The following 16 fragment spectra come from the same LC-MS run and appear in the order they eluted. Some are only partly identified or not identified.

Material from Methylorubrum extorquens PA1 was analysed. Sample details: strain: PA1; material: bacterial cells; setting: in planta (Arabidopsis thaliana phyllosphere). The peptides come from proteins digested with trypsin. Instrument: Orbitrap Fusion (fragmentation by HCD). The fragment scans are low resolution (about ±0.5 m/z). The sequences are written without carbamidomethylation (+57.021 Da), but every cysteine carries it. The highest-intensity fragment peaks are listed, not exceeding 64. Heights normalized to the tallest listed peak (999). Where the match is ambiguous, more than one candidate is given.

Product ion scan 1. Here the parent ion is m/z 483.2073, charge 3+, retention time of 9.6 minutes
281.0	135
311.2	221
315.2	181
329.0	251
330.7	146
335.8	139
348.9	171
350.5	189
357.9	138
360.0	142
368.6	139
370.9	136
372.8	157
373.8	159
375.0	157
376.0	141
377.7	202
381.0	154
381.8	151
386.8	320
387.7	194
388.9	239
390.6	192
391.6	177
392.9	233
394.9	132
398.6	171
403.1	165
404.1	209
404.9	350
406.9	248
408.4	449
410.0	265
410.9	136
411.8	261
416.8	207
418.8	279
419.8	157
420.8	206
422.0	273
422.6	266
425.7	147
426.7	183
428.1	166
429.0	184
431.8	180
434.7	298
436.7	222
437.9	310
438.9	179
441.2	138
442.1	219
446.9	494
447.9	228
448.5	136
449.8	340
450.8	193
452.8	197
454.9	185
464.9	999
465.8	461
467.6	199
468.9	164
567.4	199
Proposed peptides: not identified

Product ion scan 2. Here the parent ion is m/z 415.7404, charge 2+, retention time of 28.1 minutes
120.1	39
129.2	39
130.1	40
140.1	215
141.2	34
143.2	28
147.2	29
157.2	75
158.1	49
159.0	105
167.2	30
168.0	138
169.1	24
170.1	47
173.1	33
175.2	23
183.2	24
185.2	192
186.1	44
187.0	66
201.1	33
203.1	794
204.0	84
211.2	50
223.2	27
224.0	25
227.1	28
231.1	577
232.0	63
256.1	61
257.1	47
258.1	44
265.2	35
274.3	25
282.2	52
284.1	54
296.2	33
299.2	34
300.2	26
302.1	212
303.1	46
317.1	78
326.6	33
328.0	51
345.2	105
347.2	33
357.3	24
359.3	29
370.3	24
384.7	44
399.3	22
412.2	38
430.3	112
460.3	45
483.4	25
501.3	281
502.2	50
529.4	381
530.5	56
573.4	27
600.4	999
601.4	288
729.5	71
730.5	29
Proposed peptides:
#1 TEALAARV, medium, 80%
Annotated peaks: a2+ (203.1), b2+ (231.1), b3-H2O+ (284.1), b3+ (302.1), y3+ (345.2), y4-NH3+ (399.3), y5+ (529.4), y5+ iso1 (530.5), y6+ (600.4), y6+ iso1 (601.4), y7+ (729.5), y7+ iso1 (730.5)

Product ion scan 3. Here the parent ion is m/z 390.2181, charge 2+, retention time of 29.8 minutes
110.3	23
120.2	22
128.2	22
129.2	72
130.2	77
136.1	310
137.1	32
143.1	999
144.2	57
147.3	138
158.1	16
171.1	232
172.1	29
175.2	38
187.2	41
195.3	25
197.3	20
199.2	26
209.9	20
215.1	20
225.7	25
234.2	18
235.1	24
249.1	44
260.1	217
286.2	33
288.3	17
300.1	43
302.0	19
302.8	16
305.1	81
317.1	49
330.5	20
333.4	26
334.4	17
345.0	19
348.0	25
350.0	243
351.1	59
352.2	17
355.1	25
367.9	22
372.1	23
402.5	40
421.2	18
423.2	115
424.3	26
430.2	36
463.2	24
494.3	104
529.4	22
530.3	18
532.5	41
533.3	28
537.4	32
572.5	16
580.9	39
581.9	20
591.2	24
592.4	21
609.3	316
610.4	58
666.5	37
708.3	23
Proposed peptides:
#1 AVDAYLK, fairly high, 90%
Error: -1.1 ppm; Cleavages seen: 6 of 6
Annotated peaks: Y immonium (136.1), a2+ (143.1), y1+ (147.3), b2+ (171.1), y2+ (260.1), b3+ (286.2), y5++ (305.1), y3+ (423.2), y3+ iso1 (424.3), y4+ (494.3), y5+ (609.3), y5+ iso1 (610.4), y6+ (708.3)

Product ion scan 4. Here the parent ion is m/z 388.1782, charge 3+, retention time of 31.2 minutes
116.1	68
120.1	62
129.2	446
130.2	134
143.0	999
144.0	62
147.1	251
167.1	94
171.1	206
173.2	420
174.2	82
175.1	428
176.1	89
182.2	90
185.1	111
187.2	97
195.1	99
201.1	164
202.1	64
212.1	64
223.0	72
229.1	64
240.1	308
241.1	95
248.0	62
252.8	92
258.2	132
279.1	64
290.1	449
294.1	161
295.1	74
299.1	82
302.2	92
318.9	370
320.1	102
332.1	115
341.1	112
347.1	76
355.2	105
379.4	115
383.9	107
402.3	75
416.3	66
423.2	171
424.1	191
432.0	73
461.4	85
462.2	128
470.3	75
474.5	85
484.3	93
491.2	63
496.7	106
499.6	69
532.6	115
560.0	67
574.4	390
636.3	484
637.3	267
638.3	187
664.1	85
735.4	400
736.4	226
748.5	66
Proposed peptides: unknown

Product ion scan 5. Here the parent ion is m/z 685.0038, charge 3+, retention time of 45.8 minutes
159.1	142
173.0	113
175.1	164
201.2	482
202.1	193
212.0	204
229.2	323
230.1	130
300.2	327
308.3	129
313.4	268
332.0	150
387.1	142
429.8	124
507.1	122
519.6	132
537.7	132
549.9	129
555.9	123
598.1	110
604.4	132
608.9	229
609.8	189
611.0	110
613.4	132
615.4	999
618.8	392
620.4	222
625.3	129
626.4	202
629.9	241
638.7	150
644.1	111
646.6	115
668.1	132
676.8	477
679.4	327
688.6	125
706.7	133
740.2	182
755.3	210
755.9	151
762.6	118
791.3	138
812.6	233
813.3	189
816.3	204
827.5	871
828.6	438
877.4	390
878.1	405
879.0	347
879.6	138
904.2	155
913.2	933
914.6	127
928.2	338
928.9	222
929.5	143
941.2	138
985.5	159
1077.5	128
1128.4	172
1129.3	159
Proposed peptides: not identified

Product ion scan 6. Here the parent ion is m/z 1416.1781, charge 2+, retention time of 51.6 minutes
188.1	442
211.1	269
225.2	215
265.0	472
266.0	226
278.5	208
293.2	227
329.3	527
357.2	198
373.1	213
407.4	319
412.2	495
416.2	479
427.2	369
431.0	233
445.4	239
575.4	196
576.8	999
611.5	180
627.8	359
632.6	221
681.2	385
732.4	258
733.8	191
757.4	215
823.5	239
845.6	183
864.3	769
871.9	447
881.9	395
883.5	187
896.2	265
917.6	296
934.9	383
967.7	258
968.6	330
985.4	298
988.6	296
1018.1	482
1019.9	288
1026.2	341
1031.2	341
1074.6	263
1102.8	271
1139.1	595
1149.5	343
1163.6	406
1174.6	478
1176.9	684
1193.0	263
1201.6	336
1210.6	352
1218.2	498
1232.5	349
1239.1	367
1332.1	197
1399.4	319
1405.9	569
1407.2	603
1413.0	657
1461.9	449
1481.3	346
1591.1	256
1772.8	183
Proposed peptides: no peptide assigned

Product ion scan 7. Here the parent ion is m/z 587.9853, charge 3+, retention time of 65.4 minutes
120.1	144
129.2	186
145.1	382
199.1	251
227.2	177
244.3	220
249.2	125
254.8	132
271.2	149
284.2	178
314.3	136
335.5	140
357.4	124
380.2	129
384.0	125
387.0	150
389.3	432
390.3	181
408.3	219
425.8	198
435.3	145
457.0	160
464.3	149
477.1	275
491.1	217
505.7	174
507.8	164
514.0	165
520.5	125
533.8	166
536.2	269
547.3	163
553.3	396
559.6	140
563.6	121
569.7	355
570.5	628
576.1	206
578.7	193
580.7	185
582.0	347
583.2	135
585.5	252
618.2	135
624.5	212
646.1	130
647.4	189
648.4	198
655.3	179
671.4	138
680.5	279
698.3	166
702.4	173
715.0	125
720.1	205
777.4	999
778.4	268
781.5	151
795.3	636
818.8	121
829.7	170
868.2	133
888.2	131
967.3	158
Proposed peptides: no peptide assigned

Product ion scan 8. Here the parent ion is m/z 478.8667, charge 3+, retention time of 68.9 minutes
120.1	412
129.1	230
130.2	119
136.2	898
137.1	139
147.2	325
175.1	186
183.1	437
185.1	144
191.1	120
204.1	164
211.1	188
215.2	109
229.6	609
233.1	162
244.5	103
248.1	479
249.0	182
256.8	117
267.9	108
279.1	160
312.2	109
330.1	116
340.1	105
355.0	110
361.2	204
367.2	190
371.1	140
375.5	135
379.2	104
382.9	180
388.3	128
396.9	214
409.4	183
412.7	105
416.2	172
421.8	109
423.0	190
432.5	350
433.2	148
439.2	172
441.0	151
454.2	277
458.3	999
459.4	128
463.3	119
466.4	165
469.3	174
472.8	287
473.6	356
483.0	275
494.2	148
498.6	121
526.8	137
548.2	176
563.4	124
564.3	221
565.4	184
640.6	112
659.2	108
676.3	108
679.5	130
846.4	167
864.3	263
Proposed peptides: unassigned

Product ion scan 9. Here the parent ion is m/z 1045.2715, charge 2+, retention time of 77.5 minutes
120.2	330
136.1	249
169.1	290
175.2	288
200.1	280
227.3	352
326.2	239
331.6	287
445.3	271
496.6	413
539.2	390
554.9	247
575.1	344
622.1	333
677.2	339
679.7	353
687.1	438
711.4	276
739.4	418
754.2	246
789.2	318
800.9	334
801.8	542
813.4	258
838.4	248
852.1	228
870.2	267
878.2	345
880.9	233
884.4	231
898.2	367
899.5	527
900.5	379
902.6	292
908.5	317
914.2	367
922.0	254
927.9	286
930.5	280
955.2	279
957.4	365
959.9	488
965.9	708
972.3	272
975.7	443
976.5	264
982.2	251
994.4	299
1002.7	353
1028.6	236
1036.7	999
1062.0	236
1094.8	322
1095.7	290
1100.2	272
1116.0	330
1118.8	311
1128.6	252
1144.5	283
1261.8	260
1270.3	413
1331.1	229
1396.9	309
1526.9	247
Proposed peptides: not identified

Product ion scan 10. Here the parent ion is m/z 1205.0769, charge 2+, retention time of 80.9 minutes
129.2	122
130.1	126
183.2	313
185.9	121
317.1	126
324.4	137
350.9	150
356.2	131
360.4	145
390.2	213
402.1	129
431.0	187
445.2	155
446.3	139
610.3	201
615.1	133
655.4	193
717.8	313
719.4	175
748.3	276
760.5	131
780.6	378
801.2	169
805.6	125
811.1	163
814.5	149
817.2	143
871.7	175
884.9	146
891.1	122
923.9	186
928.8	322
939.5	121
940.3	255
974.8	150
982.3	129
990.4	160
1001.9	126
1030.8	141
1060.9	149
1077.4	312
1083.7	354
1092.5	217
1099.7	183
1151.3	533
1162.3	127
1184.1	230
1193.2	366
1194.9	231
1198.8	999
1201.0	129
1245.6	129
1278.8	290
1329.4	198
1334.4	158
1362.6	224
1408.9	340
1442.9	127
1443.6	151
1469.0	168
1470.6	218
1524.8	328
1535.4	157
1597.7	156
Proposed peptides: unassigned

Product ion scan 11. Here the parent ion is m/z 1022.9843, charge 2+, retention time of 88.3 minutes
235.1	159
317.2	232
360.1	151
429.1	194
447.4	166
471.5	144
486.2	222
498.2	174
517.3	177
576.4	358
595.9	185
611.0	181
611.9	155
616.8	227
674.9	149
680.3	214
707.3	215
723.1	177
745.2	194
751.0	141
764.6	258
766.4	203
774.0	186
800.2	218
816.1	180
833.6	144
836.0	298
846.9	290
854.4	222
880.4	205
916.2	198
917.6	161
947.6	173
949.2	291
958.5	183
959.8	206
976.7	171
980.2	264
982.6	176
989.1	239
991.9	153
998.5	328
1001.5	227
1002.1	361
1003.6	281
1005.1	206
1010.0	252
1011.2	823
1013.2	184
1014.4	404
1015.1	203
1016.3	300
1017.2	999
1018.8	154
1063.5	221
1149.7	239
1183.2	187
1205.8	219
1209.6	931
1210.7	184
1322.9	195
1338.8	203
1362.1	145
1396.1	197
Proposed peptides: not identified

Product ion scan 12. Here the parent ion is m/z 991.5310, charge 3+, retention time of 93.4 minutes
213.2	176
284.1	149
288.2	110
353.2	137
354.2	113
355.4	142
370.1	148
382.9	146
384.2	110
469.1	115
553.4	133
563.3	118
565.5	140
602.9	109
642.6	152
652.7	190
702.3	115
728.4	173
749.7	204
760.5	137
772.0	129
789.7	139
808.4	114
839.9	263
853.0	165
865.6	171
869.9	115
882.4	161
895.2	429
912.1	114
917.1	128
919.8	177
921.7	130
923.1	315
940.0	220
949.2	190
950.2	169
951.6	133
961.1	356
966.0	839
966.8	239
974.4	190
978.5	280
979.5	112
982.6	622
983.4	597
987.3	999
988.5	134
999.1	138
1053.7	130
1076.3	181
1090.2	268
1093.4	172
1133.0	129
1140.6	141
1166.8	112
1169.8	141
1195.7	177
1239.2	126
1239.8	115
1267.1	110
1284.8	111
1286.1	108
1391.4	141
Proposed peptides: unknown

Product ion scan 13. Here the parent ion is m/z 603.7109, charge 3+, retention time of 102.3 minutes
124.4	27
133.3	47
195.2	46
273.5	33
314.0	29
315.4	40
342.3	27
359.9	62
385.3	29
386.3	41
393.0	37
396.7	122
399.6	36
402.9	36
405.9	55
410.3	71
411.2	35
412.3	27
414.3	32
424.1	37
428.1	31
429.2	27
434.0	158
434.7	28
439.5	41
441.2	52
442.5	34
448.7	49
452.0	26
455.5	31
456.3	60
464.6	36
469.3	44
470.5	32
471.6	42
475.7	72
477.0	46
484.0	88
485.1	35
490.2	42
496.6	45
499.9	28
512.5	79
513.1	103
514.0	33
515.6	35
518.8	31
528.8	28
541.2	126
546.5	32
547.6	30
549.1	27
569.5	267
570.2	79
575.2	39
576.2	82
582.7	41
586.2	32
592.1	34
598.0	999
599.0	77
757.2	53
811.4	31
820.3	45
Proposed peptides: no reliable match

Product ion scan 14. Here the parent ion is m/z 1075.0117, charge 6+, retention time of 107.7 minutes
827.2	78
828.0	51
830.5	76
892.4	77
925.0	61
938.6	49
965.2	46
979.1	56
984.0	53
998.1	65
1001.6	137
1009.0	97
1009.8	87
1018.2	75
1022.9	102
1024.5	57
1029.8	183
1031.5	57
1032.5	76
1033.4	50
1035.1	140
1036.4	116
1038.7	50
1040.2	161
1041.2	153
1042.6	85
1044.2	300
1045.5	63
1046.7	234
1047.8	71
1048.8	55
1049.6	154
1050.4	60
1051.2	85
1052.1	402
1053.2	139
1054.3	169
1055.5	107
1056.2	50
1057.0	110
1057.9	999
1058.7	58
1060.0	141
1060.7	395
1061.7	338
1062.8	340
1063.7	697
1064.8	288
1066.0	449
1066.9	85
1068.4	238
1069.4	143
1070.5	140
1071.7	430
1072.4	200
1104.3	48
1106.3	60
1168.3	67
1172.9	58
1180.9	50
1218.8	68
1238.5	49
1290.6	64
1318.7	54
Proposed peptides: unidentified

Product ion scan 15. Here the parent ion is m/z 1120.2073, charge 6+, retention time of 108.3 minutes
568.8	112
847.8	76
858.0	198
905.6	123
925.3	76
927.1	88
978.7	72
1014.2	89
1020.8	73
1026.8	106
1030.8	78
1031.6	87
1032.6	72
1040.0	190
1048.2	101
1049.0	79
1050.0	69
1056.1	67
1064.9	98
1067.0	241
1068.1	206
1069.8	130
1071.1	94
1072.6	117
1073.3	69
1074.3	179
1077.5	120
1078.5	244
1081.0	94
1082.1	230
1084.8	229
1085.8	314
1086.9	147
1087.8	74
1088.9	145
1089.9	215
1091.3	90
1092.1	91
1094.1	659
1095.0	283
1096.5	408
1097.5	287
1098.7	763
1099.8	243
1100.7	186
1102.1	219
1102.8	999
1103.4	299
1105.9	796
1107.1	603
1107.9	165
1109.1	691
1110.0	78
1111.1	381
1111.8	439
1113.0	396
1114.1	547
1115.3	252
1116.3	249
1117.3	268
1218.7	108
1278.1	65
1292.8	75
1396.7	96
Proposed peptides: unknown

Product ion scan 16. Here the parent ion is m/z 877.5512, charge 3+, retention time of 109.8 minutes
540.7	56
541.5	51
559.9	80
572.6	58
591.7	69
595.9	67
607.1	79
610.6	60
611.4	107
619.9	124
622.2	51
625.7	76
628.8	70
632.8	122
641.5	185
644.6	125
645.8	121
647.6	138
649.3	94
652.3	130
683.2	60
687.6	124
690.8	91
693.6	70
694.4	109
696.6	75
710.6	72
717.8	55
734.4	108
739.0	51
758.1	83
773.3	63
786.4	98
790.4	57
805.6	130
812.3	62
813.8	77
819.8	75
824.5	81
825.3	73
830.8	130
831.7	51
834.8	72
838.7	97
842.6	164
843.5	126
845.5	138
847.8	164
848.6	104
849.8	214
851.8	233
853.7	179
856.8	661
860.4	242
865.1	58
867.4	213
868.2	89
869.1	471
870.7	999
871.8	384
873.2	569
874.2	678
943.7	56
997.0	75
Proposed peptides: unassigned